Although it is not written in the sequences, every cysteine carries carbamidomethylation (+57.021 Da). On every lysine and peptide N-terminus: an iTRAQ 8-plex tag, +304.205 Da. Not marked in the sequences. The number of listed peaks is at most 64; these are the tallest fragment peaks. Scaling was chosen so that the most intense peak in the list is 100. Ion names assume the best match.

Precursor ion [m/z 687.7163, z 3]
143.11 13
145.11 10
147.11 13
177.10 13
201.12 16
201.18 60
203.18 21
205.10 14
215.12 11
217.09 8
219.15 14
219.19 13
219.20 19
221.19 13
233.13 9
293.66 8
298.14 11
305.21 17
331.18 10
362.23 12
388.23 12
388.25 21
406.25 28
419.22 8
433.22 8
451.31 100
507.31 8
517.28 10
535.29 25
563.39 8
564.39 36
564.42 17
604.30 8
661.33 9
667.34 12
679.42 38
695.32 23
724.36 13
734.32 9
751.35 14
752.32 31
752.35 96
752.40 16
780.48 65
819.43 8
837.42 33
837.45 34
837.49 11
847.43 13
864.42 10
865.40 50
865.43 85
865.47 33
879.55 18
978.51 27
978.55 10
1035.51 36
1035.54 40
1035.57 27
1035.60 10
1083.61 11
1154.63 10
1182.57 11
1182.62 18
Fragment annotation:
mz,ion
451.31,y1 +K
564.39,y2 +L
679.42,y3 +D
780.48,y4 +T
879.55,y5 +V
1083.61,y7 +GF
406.25,b1 +T
535.29,b2 +E
695.32,b3 +C
752.35,b4 +G
865.43,b5 +L
978.51,b6 +L
1035.54,b7 +G
1182.62,b8 +F
819.43,y12-H2O++
517.28,b2-H2O
847.43,b5-H2O
507.31,a2
667.34,a3
201.12,int VT
305.21,intact tag
Rank 1: TECGLLGFVTDLK
Confidence: 0.99
Competing matches: none in contention
Modifications: only the fixed ones | Formula: C78[13C]14H153N21[15N]2O27S | Precursor mass error: -8.1 ppm | Intensity explained: 49% | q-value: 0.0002 | Neutral mass: 2060.127 Da | Residues the ladder does not order: none

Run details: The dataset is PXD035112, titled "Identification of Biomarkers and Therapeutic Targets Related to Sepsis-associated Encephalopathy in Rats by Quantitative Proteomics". Species: Rattus norvegicus. The study looks for brain proteins altered in sepsis-associated encephalopathy in a rat model. Rats got cecal ligation and puncture (CLP) or sham surgery, whole brains were taken 24 h later, and pooled brain lysates from both groups were compared by isobaric-labelled quantitative proteomics. Sample details: strain: Sprague-Dawley; material: whole brain tissue; time: 24 h after surgery; mixed groups: cecal ligation and puncture sepsis and sham surgery. Digestion: trypsin. Instrument = TripleTOF 5600.